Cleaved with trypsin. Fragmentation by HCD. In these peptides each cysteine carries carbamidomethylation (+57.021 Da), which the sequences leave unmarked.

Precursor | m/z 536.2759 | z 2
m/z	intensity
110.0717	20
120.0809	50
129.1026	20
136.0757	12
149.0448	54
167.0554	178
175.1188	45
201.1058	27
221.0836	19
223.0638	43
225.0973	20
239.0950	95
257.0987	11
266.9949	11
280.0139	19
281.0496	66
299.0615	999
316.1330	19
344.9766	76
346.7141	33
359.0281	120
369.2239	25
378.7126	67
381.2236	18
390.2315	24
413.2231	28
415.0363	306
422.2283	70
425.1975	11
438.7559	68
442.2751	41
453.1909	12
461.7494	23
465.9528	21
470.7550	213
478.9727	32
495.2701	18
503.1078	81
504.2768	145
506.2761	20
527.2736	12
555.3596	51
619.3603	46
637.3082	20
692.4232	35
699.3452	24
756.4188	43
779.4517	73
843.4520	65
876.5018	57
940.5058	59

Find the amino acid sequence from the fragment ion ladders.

Precursor record: m/z 536.2759 | charge 2+ | neutral mass 1070.537 Da.

The y ladder begins at 19.018 (water plus a proton) and is read from the C-terminus:
y1 175.1188: +156.1010 = R
y 506.2761: +331.1573 = unidentified residues
y 619.3603: +113.0842 = L/I
y 756.4188: +137.0585 = H
y 843.4520: +87.0332 = S
y 940.5058: +97.0538 = P
Remaining mass between the last y ion and MH+: 131.04 = M

b series from the N-terminal end, starting value H+ (1.007):
b 316.1330: +315.1257 = a gap (could be E + W, in either order)
b 453.1909: +137.0579 = H

Together the steps give MPSHL<331.1573>R, with each open stretch written as its mass. L is written for L/I.

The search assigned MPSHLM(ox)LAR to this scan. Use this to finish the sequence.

331.1573 Da is M(ox)LA, whose residues add up to 331.157.
Calculated mass 1070.537 Da; observed 1070.537 Da.

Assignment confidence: confident, 99%
Assigned peaks:
- 110.0717: H immonium
- 175.1188: y1
- 201.1058: a2
- 316.1330: b3
- 346.7141: y6-CH4SO^2
- 378.7126: y6^2
- 390.2315: y7-CH4SO^2
- 413.2231: y7-H2O^2
- 422.2283: y7^2
- 425.1975: a4
- 438.7559: y8-CH4SO^2
- 442.2751: y4-CH4SO
- 453.1909: b4
- 461.7494: y8-H2O^2
- 470.7550: y8^2
- 504.2768: precursor-CH4SO^2
- 506.2761: y4
- 527.2736: precursor-H2O^2
- 555.3596: y5-CH4SO
- 619.3603: y5
- 692.4232: y6-CH4SO
- 756.4188: y6
- 779.4517: y7-CH4SO
- 843.4520: y7
- 876.5018: y8-CH4SO
- 940.5058: y8